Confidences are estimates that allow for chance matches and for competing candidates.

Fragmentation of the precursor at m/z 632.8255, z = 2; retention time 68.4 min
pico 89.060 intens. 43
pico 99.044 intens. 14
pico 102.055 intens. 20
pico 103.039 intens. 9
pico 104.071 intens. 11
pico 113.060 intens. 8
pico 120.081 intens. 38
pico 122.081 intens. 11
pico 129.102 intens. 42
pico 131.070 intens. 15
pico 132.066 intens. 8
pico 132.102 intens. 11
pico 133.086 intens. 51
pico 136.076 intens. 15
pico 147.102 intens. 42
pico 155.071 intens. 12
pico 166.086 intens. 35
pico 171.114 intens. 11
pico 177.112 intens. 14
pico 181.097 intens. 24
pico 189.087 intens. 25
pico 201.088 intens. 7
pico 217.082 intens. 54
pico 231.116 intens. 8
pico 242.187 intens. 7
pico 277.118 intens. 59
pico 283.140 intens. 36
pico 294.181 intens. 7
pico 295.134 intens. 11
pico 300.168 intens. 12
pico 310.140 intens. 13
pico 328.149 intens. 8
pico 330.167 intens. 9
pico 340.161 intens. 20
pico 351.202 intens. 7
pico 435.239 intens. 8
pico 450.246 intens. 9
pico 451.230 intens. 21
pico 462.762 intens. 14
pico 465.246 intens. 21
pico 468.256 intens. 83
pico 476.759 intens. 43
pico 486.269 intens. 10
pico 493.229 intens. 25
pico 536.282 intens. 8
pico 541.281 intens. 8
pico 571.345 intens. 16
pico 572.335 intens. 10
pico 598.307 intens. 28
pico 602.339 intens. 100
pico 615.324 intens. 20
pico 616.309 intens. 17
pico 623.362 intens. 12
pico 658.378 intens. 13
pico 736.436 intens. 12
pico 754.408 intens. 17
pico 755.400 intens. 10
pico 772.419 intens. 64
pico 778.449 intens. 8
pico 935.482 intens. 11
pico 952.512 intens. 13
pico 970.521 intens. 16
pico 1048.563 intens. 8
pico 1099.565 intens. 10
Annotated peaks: y1 = 166.086 | y4 = 493.229 | y8 = 935.482 | y9 = 1048.563 | b2 = 217.082 | b3 = 330.167 | b5 = 571.345 | b6 = 658.378 | b7 = 772.419 | b8(2+) = 435.239 | b9 = 970.521 | b10 = 1099.565 | y2-H2O = 277.118 | b7-H2O = 754.408 | b7-NH3 = 755.400 | b9-H2O = 952.512 | b9-H2O(2+) = 476.759 | b10-H2O(2+) = 541.281 | a2 = 189.087 | int. PTE-H2O = 310.140 | int. PTE = 328.149 | immonium E = 102.055 | immonium F = 120.081
Best match: SEIKISNPTEF [high, 99%]
Formula: C56H89N13O20; Intensity explained: 39%; Backbone bonds with an ion: 8 of 10; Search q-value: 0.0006; Measured neutral mass: 1263.636 Da; Residues the ladder does not order: S1-E2, K4-I5

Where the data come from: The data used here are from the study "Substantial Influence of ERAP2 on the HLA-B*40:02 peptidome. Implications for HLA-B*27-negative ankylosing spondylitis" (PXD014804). The sample comes from Homo sapiens. Experimental condition: strain: HMy2.C1R transfected with HLA-B*40:02; material: B lymphoblastoid cells; extract: HLA class I-bound peptides (W6/32 immunoaffinity, acid elution). Take into account that no protease digestion was applied to these peptides. Fragment spectra were generated by HCD and measured on Q Exactive.